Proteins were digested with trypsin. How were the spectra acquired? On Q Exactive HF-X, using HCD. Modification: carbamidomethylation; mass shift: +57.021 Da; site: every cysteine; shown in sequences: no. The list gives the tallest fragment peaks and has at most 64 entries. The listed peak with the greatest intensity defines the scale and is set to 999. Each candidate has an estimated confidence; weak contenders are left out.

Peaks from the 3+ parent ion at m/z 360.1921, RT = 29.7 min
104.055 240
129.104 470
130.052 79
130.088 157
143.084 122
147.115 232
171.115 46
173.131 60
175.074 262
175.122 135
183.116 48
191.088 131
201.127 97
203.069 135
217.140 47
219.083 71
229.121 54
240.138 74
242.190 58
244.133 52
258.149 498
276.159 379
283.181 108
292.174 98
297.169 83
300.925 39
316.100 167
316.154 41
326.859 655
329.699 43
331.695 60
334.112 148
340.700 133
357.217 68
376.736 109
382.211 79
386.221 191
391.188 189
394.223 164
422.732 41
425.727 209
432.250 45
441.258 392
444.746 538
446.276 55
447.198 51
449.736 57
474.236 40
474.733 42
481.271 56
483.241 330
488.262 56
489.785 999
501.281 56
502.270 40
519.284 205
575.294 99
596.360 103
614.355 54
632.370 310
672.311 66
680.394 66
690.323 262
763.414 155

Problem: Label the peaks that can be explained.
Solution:
147.115: y1 +K
276.159: y2 +E
391.188: y3 +D
519.284: y4 +K
632.370: y5 +L
763.414: y6 +M
382.211: y6++
425.727: y7++ +S
483.241: y8++ +D
229.121: b2 +ID
316.154: b3 +S
447.198: b4 +M
129.104: y1-H2O
130.088: y1-NH3
258.149: y2-H2O
614.355: y5-H2O
474.236: y8-H2O++
201.127: a2
316.100: int(DSM-H2O)
334.112: int(DSM)
357.217: int(LKD)
488.262: int(MLKD)
104.055: Imm-M
474.733: y8-H2O++ iso1

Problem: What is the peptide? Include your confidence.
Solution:
1. IDSMLKDEK, very strong, 99%

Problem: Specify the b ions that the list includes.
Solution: b2, b3 and b4.